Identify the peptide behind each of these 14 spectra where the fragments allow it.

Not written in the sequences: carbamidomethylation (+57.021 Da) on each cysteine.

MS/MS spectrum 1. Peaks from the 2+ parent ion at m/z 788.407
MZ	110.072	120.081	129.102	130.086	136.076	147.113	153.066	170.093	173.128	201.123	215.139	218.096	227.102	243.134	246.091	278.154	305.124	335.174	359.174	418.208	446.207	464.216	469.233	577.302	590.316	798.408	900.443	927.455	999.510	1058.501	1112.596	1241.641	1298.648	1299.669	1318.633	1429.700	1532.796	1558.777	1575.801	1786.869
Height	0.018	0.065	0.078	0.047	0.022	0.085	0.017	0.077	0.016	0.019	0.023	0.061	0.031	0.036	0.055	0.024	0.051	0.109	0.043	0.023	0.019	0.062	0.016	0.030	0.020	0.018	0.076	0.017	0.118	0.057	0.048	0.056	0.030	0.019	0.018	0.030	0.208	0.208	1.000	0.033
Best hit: no reliable match

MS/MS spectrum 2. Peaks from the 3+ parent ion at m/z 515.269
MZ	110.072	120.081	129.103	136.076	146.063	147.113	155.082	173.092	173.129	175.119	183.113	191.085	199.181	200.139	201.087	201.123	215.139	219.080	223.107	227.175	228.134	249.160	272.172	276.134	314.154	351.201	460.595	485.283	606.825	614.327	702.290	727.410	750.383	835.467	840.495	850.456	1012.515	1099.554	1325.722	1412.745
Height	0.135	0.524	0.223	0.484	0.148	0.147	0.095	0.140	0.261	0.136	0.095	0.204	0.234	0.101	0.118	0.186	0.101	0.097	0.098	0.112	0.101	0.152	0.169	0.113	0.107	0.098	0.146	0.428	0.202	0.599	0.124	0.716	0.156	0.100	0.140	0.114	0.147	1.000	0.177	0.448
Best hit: AEDATDVILENVPR selected as M+2
Reliability: 99%
Explained peaks:
* 173.092 = a2+
* 175.119 = y1+
* 201.087 = b2+
* 272.172 = y2+
* 485.283 = y4+
* 614.327 = y5+
* 702.290 = b7+
* 727.410 = y6+
* 840.495 = y7+

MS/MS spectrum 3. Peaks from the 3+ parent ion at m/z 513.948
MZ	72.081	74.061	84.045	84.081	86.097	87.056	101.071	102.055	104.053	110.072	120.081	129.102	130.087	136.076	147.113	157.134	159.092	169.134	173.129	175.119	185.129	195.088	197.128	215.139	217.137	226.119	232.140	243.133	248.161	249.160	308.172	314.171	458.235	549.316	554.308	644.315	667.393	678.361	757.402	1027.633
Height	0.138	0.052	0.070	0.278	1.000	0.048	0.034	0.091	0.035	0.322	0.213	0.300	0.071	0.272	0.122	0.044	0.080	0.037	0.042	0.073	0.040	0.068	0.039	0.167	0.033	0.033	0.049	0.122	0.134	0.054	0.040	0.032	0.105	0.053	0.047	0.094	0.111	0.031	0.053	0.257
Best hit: LEAAGVNKLWPEGR
Reliability: 95%
Explained peaks:
* 72.081 = V immonium
* 84.045 = E-H2O immonium
* 84.081 = K-NH3 immonium
* 86.097 = L/I immonium
* 87.056 = N immonium
* 102.055 = E immonium
* 159.092 = W immonium
* 175.119 = y1+
* 215.139 = a2+
* 232.140 = y2+
* 243.133 = b2+
* 314.171 = b3+
* 458.235 = y4+
* 644.315 = y5+
* 757.402 = y6+

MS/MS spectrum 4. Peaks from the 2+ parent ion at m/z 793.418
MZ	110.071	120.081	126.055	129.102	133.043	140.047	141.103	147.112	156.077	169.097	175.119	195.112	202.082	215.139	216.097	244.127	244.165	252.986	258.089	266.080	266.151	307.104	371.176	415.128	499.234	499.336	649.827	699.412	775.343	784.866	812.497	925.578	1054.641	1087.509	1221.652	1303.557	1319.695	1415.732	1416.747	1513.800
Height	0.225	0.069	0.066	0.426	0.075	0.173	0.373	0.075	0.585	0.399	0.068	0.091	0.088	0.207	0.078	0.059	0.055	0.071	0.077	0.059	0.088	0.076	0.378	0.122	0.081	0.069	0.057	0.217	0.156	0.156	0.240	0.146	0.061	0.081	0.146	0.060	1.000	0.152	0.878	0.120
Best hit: NSDNTEIIAEVRPK
Reliability: 90%
Explained peaks:
* 129.102 = y1-H2O+
* 147.112 = y1+
* 202.082 = b2+
* 244.165 = y2+
* 499.336 = y4+
* 699.412 = y6+
* 812.497 = y7+
* 925.578 = y8+
* 1054.641 = y9+

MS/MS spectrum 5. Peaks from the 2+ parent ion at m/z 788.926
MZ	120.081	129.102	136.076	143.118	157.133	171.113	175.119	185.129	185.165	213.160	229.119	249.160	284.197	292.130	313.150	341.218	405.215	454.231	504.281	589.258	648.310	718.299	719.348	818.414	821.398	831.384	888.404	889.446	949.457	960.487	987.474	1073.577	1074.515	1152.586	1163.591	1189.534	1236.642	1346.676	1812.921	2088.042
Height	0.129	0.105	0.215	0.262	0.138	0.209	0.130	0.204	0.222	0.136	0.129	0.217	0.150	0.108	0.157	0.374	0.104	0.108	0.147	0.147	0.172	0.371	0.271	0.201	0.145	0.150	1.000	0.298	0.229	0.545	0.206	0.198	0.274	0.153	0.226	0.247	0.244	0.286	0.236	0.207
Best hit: AIVETIQEDTTTVR selected as M+1
Reliability: 80%
Runners-up: none of these, probability 20%
Explained peaks:
* 157.133 = a2+
* 175.119 = y1+
* 185.129 = b2+
* 284.197 = b3+
* 821.398 = y7+
* 949.457 = y8+
* 1163.591 = y10+

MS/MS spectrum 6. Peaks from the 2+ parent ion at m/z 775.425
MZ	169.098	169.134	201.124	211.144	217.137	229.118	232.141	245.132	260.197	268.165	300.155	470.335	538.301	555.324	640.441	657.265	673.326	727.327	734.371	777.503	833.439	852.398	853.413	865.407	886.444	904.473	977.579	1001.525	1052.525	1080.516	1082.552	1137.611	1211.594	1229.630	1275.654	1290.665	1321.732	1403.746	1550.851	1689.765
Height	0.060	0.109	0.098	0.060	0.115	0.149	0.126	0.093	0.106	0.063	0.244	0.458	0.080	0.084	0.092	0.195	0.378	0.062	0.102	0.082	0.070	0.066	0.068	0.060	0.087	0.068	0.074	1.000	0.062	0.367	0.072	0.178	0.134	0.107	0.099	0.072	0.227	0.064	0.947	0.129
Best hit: VEALCAEHGIPLLK
Reliability: 99%
Explained peaks:
* 201.124 = a2+
* 229.118 = b2+
* 260.197 = y2+
* 268.165 = int. GIP
* 300.155 = b3+
* 470.335 = y4+
* 640.441 = y6+
* 777.503 = y7+
* 977.579 = y9+
* 1052.525 = a10+
* 1080.516 = b10+
* 1137.611 = y10+
* 1321.732 = y12+
* 1403.746 = b13+

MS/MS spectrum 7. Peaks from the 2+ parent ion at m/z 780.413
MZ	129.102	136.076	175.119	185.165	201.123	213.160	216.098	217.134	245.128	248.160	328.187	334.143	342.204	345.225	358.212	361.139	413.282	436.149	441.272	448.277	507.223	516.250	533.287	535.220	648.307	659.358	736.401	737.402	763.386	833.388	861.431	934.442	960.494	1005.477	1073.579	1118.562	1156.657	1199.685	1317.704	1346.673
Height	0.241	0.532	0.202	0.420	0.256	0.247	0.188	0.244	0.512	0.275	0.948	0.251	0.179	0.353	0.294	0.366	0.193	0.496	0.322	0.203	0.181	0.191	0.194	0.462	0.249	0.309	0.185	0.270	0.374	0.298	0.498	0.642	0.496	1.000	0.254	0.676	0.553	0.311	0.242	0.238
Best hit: LVDILATNADVVCR selected as M+1
Reliability: 90%
Explained peaks:
* 175.119 = y1+
* 185.165 = a2+
* 213.160 = b2+
* 328.187 = b3+
* 342.204 = int. DIL
* 441.272 = b4+
* 533.287 = y4+
* 648.307 = y5+
* 833.388 = y7+
* 934.442 = y8+
* 1005.477 = y9+
* 1118.562 = y10+
* 1346.673 = y12+

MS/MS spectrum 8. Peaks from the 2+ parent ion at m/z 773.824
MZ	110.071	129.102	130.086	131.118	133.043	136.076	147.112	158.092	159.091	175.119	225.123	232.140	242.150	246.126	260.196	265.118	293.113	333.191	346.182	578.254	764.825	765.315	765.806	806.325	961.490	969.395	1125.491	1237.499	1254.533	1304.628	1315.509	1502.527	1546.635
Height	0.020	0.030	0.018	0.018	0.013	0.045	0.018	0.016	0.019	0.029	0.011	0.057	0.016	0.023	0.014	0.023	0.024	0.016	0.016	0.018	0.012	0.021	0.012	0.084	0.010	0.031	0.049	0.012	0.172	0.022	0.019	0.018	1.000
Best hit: YEERYPGCMEGR
Reliability: 99%
Explained peaks:
* 133.043 = C(cam) immonium
* 136.076 = Y immonium
* 158.092 = y1-NH3+
* 175.119 = y1+
* 232.140 = y2+
* 265.118 = a2+
* 293.113 = b2+
* 578.254 = b4+
* 764.825 = prec-H2O++
* 765.315 = prec-NH3++
* 806.325 = y7+
* 969.395 = y8+
* 1125.491 = y9+
* 1237.499 = y10-NH3+
* 1254.533 = y10+
* 1315.509 = b10+
* 1546.635 = prec+

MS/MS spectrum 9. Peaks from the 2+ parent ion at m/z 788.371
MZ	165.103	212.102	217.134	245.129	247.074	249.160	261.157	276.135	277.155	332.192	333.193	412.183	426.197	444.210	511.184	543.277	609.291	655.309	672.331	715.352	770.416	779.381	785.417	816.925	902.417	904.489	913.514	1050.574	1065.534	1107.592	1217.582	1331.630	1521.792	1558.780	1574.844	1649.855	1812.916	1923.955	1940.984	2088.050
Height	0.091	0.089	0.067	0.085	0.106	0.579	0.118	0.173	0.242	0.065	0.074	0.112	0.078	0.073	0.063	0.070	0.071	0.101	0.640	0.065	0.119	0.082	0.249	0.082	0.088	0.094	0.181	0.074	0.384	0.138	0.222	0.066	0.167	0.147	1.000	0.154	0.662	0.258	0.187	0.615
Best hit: FPNPEAMQENIASK
Reliability: 25%
Runners-up: none of these, probability 75%
Explained peaks:
* 217.134 = a2+
* 245.129 = b2+
* 609.291 = y11++
* 779.381 = prec-H2O++
* 1217.582 = y11+
* 1331.630 = y12+

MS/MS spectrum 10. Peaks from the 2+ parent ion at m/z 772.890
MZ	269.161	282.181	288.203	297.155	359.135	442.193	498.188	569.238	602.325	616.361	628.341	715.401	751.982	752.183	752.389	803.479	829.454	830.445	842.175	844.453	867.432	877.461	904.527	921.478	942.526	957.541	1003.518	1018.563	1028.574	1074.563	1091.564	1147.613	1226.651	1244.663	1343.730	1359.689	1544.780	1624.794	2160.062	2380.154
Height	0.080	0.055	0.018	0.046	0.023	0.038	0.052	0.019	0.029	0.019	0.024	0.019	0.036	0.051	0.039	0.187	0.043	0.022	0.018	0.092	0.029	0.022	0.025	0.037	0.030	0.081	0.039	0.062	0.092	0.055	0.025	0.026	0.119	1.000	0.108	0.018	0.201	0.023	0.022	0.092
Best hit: EGGSNAAIDAVEAAIR selected as M+1
Reliability: 90%
Explained peaks:
* 288.203 = y2+
* 498.188 = b6-H2O+
* 569.238 = b7-H2O+
* 844.453 = y8+
* 957.541 = y9+
* 1028.574 = y10+

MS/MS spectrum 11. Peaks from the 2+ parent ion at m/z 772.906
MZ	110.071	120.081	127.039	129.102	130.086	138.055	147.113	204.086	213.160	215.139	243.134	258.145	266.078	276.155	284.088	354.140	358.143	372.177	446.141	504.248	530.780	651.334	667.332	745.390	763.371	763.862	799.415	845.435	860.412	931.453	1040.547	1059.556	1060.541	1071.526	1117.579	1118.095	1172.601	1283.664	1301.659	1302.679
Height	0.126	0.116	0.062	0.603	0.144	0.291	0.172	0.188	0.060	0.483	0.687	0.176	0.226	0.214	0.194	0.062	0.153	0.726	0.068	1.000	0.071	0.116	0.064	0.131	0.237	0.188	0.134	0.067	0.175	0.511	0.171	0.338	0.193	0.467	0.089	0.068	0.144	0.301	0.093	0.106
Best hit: LEEIKADLQPMEK selected as M+1
Reliability: 99%
Explained peaks:
* 129.102 = y1-H2O+
* 130.086 = y1-NH3+
* 147.113 = y1+
* 215.139 = a2+
* 243.134 = b2+
* 258.145 = y2-H2O+
* 276.155 = y2+
* 358.143 = int. PME
* 372.177 = b3+
* 504.248 = y4+
* 651.334 = y11++
* 745.390 = y6+
* 799.415 = b7+
* 860.412 = y7+
* 931.453 = y8+
* 1040.547 = b9+
* 1059.556 = y9+
* 1283.664 = y11-H2O+
* 1301.659 = y11+

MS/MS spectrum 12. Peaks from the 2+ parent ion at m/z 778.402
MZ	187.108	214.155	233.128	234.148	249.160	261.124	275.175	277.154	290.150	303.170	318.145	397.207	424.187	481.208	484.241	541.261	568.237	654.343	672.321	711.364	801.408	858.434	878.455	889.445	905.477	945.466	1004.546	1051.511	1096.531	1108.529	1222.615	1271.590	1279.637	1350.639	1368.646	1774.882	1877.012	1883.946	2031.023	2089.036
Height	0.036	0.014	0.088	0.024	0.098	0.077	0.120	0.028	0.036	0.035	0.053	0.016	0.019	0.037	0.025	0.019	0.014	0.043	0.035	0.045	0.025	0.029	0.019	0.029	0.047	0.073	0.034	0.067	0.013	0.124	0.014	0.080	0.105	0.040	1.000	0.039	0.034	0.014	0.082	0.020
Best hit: YIGSMVCVEGIVTK
Reliability: 65%
Runners-up: none of these, probability 35%
Explained peaks:
* 249.160 = a2+
* 277.154 = b2+
* 905.477 = y8+
* 1004.546 = y9+
* 1222.615 = y11+
* 1279.637 = y12+

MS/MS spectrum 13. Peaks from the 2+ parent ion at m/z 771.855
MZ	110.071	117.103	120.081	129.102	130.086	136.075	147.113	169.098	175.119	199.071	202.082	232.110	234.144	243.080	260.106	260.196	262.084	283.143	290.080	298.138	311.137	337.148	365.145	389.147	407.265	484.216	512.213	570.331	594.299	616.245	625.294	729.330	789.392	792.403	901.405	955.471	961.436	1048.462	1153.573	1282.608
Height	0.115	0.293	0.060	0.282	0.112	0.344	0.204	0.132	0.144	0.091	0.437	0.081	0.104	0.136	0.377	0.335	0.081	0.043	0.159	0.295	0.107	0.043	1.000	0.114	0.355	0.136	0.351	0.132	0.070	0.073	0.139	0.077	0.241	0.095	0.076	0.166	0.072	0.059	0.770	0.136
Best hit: VCEPTYNTETLSK selected as M+1
Reliability: 90%
Explained peaks:
* 129.102 = y1-H2O+
* 130.086 = y1-NH3+
* 136.075 = Y immonium
* 147.113 = y1+
* 232.110 = a2+
* 234.144 = y2+
* 260.106 = b2+
* 389.147 = b3+
* 792.403 = y7+
* 955.471 = y8+
* 1153.573 = y10+
* 1282.608 = y11+

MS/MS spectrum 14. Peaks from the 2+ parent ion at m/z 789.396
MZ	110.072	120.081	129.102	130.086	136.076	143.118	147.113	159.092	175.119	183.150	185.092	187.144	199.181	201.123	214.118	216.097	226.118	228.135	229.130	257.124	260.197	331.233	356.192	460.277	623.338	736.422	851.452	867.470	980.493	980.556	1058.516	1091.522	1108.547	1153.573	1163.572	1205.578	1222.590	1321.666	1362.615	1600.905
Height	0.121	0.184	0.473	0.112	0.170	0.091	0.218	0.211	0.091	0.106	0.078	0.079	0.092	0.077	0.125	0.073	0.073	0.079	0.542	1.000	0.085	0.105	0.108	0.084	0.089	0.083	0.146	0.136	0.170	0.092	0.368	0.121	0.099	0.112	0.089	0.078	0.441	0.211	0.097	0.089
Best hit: [+43.0058]-GGVVNQEDLYEALK
Reliability: 80%
Runners-up: none of these, probability 20%
Explained peaks:
* 129.102 = y1-H2O+
* 130.086 = y1-NH3+
* 136.076 = Y immonium
* 147.113 = y1+
* 214.118 = int. VN
* 229.130 = a3+
* 257.124 = b3+
* 260.197 = y2+
* 331.233 = y3+
* 356.192 = b4+
* 460.277 = y4+
* 623.338 = y5+
* 736.422 = y6+
* 851.452 = y7+
* 980.493 = y8+
* 1091.522 = y9-NH3+
* 1108.547 = y9+
* 1205.578 = y10-NH3+
* 1222.590 = y10+
* 1321.666 = y11+

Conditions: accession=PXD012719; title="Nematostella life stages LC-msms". Sample origin: Nematostella vectensis. Protein cleavage by trypsin. The mass spectrometer used for acquisition was Q Exactive. Where isotope peaks gave a fragment's charge, it was converted to its singly charged m/z.